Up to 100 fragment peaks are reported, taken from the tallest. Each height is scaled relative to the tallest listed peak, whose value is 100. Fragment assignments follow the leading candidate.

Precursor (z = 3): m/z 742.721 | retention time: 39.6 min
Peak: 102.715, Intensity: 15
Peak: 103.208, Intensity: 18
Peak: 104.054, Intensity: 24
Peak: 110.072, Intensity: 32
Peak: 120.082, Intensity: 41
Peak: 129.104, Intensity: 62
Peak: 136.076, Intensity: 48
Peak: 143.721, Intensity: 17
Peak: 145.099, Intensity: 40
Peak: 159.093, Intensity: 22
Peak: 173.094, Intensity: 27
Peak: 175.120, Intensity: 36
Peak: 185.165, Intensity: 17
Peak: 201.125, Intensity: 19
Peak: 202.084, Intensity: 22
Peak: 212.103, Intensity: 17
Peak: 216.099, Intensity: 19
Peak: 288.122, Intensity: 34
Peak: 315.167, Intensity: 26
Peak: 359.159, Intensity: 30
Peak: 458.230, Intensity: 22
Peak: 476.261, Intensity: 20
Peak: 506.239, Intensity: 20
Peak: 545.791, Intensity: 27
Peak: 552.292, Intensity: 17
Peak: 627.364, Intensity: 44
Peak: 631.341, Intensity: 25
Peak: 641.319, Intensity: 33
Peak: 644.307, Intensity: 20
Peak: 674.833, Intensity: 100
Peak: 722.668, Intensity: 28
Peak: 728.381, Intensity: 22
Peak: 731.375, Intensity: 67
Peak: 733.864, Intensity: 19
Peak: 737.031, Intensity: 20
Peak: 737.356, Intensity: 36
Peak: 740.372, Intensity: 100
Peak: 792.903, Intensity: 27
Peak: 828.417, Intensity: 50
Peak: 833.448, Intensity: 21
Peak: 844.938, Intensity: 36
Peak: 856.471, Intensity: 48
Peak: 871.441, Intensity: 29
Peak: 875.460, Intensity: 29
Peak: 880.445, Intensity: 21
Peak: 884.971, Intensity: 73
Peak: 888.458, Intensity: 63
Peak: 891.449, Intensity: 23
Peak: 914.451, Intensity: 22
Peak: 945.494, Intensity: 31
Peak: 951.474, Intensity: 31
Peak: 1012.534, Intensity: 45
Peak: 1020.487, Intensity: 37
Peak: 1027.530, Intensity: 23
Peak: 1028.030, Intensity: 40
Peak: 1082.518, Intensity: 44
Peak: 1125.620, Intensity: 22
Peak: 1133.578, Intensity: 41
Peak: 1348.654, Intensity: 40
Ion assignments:
884.971	y16^2
828.417	y15^2
1012.534	y9
627.364	y6
120.082	immonium F
145.099	a2
1028.030	y19^2 13C
175.120	y1
288.122	b3
110.072	immonium H
359.159	b4
875.460	y8
792.903	y14^2
173.094	b2
104.054	immonium M
1027.530	y19^2
458.230	b5
1125.620	y10
737.031	parent-NH3^3
Rank 1: TADAVLAAMQELHFTPNGLAR
Assignment confidence: 99%
Other possibilities: none close
Calculated monoisotopic mass: 2225.1263 Da
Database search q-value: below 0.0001
Taxon: Acididesulfobacillus acetoxydans
Neutral mass: 2225.141 Da
Apparently also in the isolation window: VFEHQVPGGMISNLISQLEEQKAMER/4 at m/z 743.38, with y4 506.239, b6 740.372, b9 951.474, y8 1020.487, b10 1082.518, y11 1348.654

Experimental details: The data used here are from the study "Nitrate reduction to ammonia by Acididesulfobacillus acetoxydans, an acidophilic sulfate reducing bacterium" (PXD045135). The sample analysed here came from Acididesulfobacillus acetoxydans. The digestion used trypsin. The instrument was Orbitrap Exploris 480, and the fragmentation method was HCD.